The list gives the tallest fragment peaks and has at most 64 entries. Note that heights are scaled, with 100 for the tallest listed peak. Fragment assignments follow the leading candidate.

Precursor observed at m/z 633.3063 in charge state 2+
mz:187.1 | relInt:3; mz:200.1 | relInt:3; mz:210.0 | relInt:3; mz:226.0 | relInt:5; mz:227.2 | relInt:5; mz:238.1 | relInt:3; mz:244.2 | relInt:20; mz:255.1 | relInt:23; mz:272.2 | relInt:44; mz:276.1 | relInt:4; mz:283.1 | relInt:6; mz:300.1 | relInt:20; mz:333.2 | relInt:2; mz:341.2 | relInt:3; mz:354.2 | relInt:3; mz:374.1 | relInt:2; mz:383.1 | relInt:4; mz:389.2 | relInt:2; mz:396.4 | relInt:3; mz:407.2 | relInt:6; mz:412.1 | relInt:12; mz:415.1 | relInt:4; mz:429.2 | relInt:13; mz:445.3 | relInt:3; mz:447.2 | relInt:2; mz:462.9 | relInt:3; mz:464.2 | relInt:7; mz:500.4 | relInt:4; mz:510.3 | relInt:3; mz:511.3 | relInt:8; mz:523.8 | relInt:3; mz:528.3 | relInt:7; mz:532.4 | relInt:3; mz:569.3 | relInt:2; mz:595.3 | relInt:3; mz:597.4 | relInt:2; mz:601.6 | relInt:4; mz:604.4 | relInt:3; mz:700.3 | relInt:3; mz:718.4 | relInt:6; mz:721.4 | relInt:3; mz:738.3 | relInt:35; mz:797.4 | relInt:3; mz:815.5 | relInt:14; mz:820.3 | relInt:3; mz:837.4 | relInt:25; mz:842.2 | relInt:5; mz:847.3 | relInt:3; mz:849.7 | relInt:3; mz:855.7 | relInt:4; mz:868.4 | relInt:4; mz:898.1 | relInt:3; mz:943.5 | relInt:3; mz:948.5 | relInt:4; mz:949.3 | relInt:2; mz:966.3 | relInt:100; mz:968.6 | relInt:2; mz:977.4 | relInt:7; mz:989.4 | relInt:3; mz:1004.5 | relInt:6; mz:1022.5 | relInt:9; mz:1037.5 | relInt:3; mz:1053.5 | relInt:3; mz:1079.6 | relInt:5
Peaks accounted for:
244.2,y2 +PK
407.2,y3 +Y
464.2,y4 +G
738.3,y6 +NC[+57.0215]
837.4,y7 +V
966.3,y8 +E
1079.6,y9 +I
300.1,b2 +WI
429.2,b3 +E
528.3,b4 +V
1022.5,b8
227.2,y2-17
389.2,y3-18
447.2,y4-17
820.3,y7-17
948.5,y8-18
412.1,b3-17
510.3,b4-18
842.2,b7-17
272.2,a2
Interpretation: WIEVNC[+57.0215]GYPK
How sure: 99%
Not ruled out: none found
Mods: carbamidomethylation on C6
Calculated monoisotopic mass: 1264.5910 Da
Precursor mass error: +5.5 ppm
Intensity explained: 64%
Neutral mass: 1264.598 Da
Order not fixed by the main ion series: N5-C6, P9-K10

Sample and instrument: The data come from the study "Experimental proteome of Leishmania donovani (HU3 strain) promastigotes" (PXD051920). Organism: Leishmania donovani. Sample details: strain: HU3; material: promastigote cells; time: mid-logarithmic growth phase; medium: RPMI with 10% fetal bovine serum and hemin. The digestion used trypsin. The data come from LTQ Orbitrap Velos. MS2 resolution: low (0.5 m/z tolerance).